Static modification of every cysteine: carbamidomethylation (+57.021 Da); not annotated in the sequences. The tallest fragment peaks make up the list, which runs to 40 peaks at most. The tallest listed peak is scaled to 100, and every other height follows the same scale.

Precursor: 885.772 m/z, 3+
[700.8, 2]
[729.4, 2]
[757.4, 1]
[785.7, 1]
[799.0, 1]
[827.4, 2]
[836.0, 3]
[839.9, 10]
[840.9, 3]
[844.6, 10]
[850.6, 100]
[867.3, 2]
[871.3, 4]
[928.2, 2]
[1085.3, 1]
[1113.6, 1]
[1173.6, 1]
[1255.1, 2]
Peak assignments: none made
Interpretation: no reliable match

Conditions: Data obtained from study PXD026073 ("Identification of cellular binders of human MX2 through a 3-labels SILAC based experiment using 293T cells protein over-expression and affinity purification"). The sample derives from Homo sapiens. SILAC-labelled 293T cells transfected with tagged constructs; streptavidin affinity purification; pooled samples on SDS-PAGE, in-gel trypsin digestion; nanoLC C18 reversed phase, Orbitrap Velos Pro, data-dependent Top20 CID. Sample details: strain: 293T; material: cell lysate; extract: streptavidin affinity purification. For digestion, trypsin was used. Analysis was carried out on LTQ Orbitrap Velos. Fragment m/z values are accurate only to about 0.5.